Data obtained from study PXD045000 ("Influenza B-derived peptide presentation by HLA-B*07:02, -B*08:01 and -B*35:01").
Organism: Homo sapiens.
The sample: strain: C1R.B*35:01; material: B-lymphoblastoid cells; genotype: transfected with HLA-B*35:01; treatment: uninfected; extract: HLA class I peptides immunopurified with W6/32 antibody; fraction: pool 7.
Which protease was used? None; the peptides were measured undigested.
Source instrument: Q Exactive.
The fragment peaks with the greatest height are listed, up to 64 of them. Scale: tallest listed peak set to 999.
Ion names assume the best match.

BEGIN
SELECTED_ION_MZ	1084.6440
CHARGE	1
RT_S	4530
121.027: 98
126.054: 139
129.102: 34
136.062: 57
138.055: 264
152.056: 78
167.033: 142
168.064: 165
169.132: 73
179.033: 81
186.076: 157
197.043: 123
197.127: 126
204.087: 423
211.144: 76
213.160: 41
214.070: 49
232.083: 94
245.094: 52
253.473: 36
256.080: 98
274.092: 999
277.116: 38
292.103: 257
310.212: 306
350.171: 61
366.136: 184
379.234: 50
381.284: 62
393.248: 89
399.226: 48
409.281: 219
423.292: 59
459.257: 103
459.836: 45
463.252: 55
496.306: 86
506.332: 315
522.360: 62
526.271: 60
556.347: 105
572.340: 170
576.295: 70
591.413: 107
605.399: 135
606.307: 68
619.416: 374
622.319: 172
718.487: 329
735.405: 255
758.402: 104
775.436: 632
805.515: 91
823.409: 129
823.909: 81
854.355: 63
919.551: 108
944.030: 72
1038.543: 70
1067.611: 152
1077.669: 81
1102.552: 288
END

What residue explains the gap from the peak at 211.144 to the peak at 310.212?
The difference is 99.068, which corresponds to valine (V), residue mass 99.068.

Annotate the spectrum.
y7 775.436; b2 211.144; b3 310.212; b5 506.332; b6 619.416; b7 718.487; b8 805.515; b9 919.551; y7-NH3 758.402; prec-NH3 1067.611; PVPV internal 393.248; VPVI internal 409.281; PVPVIV internal 605.399

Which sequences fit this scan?
LPVPVIVSNF, probability 99%